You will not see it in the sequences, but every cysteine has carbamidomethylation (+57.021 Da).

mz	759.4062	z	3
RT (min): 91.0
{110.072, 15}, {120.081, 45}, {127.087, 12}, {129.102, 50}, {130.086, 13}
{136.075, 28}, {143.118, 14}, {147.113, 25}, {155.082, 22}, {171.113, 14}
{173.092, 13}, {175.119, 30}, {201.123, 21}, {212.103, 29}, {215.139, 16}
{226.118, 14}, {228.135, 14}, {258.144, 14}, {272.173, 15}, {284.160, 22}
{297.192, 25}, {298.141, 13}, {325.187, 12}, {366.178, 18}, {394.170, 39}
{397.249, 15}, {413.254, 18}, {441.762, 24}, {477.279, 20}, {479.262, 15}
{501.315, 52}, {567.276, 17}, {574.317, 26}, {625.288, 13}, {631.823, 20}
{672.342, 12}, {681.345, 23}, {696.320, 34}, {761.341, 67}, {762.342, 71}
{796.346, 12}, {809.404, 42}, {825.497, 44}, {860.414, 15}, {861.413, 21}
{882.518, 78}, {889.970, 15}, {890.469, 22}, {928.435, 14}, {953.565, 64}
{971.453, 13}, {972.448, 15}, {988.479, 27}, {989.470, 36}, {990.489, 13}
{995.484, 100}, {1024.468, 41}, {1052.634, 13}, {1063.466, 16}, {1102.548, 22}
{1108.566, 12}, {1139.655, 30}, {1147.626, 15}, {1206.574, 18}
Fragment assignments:
175.119: y_1
501.315: y_4
825.497: y_7
413.254: y_7(2+)
882.518: y_8
441.762: y_8(2+)
953.565: y_9
477.279: y_9(2+)
1052.634: y_10
1139.655: y_11
625.288: b_7
796.346: b_9
1024.468: b_11
1206.574: b_13-18
171.113: a_2
228.135: a_3
226.118: int. AGP
258.144: int. SVA
325.187: int. PNI
Peptide call: PTGPSGQGNLDISVAGPNIPTKR (highly likely)
Elemental formula: C97H162N30O33
Precursor error: +2.1 ppm
Bond coverage: 10 of 22
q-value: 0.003

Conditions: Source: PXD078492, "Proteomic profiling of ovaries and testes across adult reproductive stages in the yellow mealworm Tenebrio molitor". Material from Tenebrio molitor was analysed. Sample conditions: material: ovary; time: 1 days post-eclosion. The peptides result from digestion with trypsin. Fragmentation was carried out by HCD, with Q Exactive HF as the instrument.